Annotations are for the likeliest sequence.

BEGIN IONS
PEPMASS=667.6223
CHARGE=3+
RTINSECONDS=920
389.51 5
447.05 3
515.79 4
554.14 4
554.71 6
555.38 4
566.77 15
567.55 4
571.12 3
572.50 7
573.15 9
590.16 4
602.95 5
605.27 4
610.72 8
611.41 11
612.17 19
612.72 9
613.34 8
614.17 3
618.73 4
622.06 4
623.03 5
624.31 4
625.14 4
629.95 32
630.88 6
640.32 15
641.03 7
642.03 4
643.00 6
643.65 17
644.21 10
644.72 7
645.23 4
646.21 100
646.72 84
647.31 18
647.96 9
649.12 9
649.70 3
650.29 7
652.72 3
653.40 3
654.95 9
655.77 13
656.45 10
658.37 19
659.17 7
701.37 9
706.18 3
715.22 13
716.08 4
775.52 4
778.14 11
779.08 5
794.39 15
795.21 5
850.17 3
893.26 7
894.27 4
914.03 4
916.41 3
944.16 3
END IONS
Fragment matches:
573.15	y4-NH3
590.16	y4
612.17	b10 2+
629.95	y15 3+
643.65	y10 2+
701.37	y11 2+
715.22	b6
716.08	b6 M+1
778.14	y6
779.08	y6 M+1
794.39	y12 2+
893.26	y7
894.27	y7 M+1
Proposed peptides:
* IGDQWDKQHDMGHMM(ox)R [tentative]
* IGDQWDKQHDMGHM(ox)MR [tentative]

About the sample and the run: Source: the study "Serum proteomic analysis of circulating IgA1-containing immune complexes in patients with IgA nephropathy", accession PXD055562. Sample source (organism): Homo sapiens. The protease used was trypsin. Recorded on LTQ Orbitrap Velos. Low-resolution MS/MS; allow 0.5 m/z on fragment masses.